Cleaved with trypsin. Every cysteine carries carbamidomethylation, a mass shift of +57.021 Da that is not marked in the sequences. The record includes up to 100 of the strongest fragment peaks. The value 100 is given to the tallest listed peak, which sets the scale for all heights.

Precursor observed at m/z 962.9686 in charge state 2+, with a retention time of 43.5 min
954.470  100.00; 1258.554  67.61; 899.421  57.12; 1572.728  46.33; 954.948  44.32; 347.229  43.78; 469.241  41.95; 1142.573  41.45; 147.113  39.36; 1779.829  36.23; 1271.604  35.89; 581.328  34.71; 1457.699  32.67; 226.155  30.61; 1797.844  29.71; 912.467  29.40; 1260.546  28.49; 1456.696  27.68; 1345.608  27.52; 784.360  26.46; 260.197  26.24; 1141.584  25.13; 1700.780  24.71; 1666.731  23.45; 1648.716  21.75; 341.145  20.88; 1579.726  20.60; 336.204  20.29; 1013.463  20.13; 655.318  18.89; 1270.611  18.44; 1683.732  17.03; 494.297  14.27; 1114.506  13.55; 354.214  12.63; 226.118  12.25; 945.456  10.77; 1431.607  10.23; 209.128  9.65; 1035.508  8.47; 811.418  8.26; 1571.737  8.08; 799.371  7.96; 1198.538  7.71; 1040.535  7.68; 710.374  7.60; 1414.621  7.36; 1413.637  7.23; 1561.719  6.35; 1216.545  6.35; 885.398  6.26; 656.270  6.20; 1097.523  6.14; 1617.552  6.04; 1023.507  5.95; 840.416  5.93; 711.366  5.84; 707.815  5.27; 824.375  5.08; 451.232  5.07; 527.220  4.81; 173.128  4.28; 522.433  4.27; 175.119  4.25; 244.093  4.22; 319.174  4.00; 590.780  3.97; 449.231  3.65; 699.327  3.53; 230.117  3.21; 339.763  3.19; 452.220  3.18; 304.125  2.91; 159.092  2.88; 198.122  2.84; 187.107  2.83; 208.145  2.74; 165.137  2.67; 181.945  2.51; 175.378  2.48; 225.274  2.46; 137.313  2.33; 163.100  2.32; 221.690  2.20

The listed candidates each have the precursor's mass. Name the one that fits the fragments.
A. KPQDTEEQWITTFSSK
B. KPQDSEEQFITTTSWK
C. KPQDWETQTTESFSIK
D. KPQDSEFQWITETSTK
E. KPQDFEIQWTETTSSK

C. Counting the matched b and y ions gives 8 for A, 6 for B, 21 for C, 6 for D and 7 for E.

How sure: almost certain
Explained peaks:
| m/z | ion |
|---|---|
| 147.113 | y1 +K |
| 260.197 | y2 +I |
| 347.229 | y3 +S |
| 494.297 | y4 +F |
| 581.328 | y5 +S |
| 710.374 | y6 +E |
| 811.418 | y7 +T |
| 912.467 | y8 +T |
| 1040.535 | y9 +Q |
| 1141.584 | y10 +T |
| 1270.611 | y11 +E |
| 1456.696 | y12 +W |
| 1571.737 | y13 +D |
| 226.155 | b2 +KP |
| 354.214 | b3 +Q |
| 469.241 | b4 +D |
| 655.318 | b5 +W |
| 784.360 | b6 +E |
| 885.398 | b7 +T |
| 1013.463 | b8 +Q |
| 1114.506 | b9 +T |
| 1023.507 | y9-NH3 |
| 1779.829 | y15-NH3 |
| 208.145 | b2-H2O |
| 209.128 | b2-NH3 |
| 336.204 | b3-H2O |
| 451.232 | b4-H2O |
| 452.220 | b4-NH3 |
| 1198.538 | b10-NH3 |
| 1413.637 | b12-H2O |
| 1414.621 | b12-NH3 |
| 707.815 | b12-NH3^2 |
| 1648.716 | b14-NH3 |
| 824.375 | b14-H2O^2 |
| 198.122 | internal PQ-CO |
| 226.118 | internal PQ |
| 244.093 | internal QD |
| 341.145 | internal PQD |
| 656.270 | internal PQDWE |
| 159.092 | imm W |
| 1457.699 | y12+i |